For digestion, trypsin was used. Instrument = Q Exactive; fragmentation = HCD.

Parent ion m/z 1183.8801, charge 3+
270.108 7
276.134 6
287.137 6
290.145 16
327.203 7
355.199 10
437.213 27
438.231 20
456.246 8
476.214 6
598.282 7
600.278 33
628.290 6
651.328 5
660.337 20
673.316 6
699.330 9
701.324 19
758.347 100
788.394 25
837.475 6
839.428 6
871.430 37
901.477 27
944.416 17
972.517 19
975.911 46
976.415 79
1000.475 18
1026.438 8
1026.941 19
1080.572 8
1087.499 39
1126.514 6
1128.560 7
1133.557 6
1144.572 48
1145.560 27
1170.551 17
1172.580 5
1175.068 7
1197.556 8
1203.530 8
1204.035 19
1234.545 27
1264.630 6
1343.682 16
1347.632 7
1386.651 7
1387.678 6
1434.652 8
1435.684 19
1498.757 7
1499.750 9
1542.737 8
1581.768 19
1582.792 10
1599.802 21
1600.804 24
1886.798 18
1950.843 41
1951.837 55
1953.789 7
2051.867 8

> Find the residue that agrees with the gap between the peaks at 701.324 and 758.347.
For a gap of 57.023, the match is glycine (G), with residue mass 57.021.

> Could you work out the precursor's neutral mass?
Neutral mass: 3548.618 Da; formula: (m/z − 1.00728) × 3.

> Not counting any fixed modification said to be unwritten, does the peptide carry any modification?
Yes. Modification entry: oxidation on M1, carbamidomethylation on C20 and oxidation on M24.

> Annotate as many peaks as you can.
y2 290.145
y3 437.213
y4 600.278
y5 701.324
y6 758.347
y7 871.430
y8 1000.475
y9 1087.499
y10 1234.545
y11 1347.632
y12 1434.652
y17^2+ 975.911
y18 2051.867
y18^2+ 1026.438
y22^2+ 1203.530
b2 276.134
b4 476.214
b6 660.337
b7 788.394
b8 901.477
b9 972.517
b11 1144.572
b15 1498.757
b16 1599.802
b11-CH4SO 1080.572
b16-NH3 1582.792
internal GDP 270.108
internal PSGI 355.199
internal PSGIT 456.246
y17^2+ isotope 976.415
y18^2+ isotope 1026.941
y22^2+ isotope 1204.035
b15 isotope 1499.750
b16 isotope 1600.804

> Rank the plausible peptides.
M(ox)KEAALQIAGDPSGITPGDC(cam)SSLM(ox)SEIGTYFDR
Conf.: 0.99
Alternative assignments: none close